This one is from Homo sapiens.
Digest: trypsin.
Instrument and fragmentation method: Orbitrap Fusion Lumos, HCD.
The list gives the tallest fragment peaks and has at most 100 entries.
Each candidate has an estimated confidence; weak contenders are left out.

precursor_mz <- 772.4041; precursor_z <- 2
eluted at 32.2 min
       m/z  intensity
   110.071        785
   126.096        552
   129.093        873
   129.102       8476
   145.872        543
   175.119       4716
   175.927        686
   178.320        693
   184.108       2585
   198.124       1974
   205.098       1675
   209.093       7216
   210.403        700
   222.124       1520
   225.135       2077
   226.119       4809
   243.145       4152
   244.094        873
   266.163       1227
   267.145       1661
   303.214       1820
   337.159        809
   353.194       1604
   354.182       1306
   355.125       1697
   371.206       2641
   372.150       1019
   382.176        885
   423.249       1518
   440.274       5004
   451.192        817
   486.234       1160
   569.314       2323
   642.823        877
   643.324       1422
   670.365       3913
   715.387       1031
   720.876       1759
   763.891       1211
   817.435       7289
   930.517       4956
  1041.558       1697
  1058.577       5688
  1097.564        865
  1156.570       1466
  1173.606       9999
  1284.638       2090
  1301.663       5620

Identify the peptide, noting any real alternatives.
NKQDQLFTEHKR
Reliability: 0.99
Competing matches: nothing close

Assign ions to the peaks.
- 1173.606: y_9
- 817.435: y_6
- 1058.577: y_8
- 1301.663: y_10
- 440.274: y_3
- 930.517: y_7
- 226.119: b_2-NH3
- 175.119: y_1
- 243.145: b_2
- 670.365: y_5
- 371.206: b_3
- 569.314: y_4
- 1284.638: y_10-NH3
- 225.135: b_2-H2O
- 303.214: y_2
- 1041.558: y_8-NH3
- 353.194: b_3-H2O
- 423.249: y_3-NH3
- 1156.570: y_9-NH3
- 354.182: b_3-NH3
- 266.163: internal HK
- 763.891: p-NH3(2+)
- 486.234: b_4
- 715.387: y_11(2+)
- 372.150: internal QDQ
- 642.823: y_10-NH3(2+)
- 244.094: internal QD
- 110.071: imm(H)

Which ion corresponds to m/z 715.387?
Peak at m/z 715.387, assigned y_11(2+): the last 11 residues (KQDQLFTEHKR), charge 2+.

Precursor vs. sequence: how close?
Expected m/z 772.4024; deviation +2.2 ppm.

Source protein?
GATOR2 complex protein WDR24 (WDR24, Q96S15), residues 110 to 121.